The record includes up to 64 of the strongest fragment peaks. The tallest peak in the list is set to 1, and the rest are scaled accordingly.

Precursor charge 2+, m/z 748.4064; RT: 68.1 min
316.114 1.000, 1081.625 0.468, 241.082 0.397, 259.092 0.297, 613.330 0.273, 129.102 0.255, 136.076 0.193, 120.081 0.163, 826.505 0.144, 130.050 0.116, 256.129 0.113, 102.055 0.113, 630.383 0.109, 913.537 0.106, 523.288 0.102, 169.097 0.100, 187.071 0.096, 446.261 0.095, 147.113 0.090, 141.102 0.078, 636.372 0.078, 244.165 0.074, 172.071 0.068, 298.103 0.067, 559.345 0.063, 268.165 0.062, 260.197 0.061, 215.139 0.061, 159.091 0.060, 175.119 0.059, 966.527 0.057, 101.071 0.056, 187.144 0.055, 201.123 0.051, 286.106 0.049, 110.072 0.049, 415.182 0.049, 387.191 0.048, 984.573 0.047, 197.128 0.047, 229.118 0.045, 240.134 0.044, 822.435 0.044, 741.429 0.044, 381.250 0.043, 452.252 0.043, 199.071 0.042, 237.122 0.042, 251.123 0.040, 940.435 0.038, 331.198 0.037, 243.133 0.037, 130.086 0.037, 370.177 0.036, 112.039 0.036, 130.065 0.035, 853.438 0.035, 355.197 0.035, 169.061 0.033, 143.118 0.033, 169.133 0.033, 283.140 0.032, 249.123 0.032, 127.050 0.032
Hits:
  (+42.01)-SEGVPASPVAIGEIK - 50%
  (+42.01)-SEGVPASPVAIGELK - 50%
I/L variants: identical fragment masses.
Neutral mass: 1494.798 Da
Explained peaks under the best match: y1 at 147.113; y2 at 260.197; y4 at 446.261; y5 at 559.345; y6 at 630.383; y8 at 826.505; y9 at 913.537; y10 at 984.573; y11 at 1081.625; b1 at 130.050; b2 at 259.092; b3 at 316.114; b4 at 415.182; y1-H2O at 129.102; y1-NH3 at 130.086; b2-H2O at 241.082; b3-H2O at 298.103; a1 at 102.055; int(PA-CO) at 141.102; int(EG-H2O) at 169.061; int(PA) at 169.097; int(VP-CO) at 169.133; int(EG) at 187.071; int(VP) at 197.128; int(EI-CO) at 215.139; int(EI) at 243.133; int(PAS) at 256.129; int(VPA) at 268.165; int(VPAS) at 355.197; int(PVAI) at 381.250; int(PASPV) at 452.252; int(PASPVA) at 523.288

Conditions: Sample: Drosophila melanogaster. The protease here was trypsin. Instrument and fragmentation method: Q Exactive, HCD.